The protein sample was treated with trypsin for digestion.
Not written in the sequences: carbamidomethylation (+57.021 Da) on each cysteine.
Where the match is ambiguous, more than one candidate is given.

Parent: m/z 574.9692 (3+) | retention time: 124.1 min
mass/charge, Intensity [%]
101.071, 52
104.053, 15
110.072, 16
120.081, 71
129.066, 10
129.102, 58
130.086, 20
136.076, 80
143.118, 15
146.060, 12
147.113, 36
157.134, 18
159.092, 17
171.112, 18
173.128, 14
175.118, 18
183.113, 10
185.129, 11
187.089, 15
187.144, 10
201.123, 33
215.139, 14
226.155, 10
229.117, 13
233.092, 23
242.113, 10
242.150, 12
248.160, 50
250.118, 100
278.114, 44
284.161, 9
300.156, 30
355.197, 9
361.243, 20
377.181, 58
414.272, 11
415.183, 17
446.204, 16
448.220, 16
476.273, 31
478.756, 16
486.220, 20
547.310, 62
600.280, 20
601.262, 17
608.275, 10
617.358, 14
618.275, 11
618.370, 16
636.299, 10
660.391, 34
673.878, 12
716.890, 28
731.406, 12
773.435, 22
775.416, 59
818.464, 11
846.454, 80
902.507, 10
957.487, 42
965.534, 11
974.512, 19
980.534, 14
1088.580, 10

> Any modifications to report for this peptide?
No reportable modification.

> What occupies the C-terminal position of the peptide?
Residue: lysine (K).

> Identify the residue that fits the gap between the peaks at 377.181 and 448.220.
The gap equals 71.039 and corresponds to alanine (A), which has a residue mass of 71.037.

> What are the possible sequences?
NYVATSLQADLADITK
P(correct): 0.99
Other contenders: nothing close

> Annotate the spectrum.
m/z 147.11: y1
m/z 248.16: y2
m/z 361.24: y3
m/z 476.27: y4
m/z 547.31: y5
m/z 660.39: y6
m/z 775.42: y7
m/z 846.45: y8
m/z 974.51: y9
m/z 278.11: b2
m/z 377.18: b3
m/z 448.22: b4
m/z 636.30: b6
m/z 129.10: y1-H2O
m/z 130.09: y1-NH3
m/z 957.49: y9-NH3
m/z 478.76: y9-H2O²⁺
m/z 250.12: a2
m/z 143.12: VA-CO internal
m/z 157.13: LA-CO internal
m/z 171.11: VA internal
m/z 173.13: SL-CO internal
m/z 183.11: SL-H2O internal
m/z 185.13: LA internal
m/z 187.14: IT-CO internal
m/z 201.12: SL internal
m/z 215.14: IT internal
m/z 229.12: DL internal
m/z 242.15: LQ internal
m/z 300.16: ADL internal
m/z 415.18: DLAD internal
m/z 101.07: immonium Q
m/z 136.08: immonium Y

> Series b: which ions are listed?
b2, b3, b4 and b6.

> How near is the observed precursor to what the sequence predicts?
The theoretical m/z is 574.9685, which gives an error of +1.3 ppm.